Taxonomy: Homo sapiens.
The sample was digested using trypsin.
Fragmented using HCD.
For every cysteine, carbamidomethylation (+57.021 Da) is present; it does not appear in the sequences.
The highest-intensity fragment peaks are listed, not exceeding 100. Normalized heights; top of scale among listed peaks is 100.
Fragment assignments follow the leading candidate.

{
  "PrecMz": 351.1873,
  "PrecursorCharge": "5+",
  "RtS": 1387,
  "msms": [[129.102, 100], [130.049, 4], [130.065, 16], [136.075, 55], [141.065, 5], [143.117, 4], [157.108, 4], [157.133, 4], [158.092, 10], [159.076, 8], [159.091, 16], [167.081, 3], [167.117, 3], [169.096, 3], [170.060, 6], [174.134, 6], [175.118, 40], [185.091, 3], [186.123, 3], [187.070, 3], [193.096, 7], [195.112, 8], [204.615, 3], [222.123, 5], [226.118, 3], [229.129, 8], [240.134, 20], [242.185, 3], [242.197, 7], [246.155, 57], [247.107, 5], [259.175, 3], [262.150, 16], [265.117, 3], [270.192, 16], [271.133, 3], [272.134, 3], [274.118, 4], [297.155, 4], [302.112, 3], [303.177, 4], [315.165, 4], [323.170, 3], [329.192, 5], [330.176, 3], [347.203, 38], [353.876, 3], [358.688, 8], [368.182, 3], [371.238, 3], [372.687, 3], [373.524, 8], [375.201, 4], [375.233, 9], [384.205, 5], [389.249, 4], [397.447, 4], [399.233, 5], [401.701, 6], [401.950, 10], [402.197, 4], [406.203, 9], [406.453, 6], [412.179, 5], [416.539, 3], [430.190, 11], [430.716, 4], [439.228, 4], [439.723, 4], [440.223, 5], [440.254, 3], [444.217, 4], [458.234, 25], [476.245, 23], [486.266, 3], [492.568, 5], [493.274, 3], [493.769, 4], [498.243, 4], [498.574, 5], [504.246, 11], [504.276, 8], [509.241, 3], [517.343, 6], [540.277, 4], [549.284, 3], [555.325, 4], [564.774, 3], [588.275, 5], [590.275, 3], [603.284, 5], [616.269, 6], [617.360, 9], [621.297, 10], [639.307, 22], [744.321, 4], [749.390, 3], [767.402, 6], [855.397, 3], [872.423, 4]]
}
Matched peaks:
175.118  y1 +R
246.155  y2 +A
347.203  y3 +T
476.245  y4 +E
639.307  y5 +Y
767.402  y6 +K
384.205  y6^2
504.246  y12^3
242.185  b2 +IK
157.108  y1-H2O
158.092  y1-NH3
229.129  y2-NH3
329.192  y3-H2O
330.176  y3-NH3
458.234  y4-H2O
621.297  y5-H2O
749.390  y6-H2O
375.201  y6-H2O^2
439.228  y7-H2O^2
439.723  y7-NH3^2
590.275  y9-NH3^2
159.076  internal-GE-CO
186.123  internal-KG
187.070  internal-GE
274.118  internal-DW-CO
297.155  internal-KGE-H2O
302.112  internal-DW
315.165  internal-KGE
430.190  internal-GEKD
136.075  Y immonium
159.091  W immonium
Possible identities:
- IKGEKDWQKYETAR: 0.99
Monoisotopic mass: 1750.9002 Da
Cleavages seen: 7 of 13
Precursor neutral mass: 1750.900 Da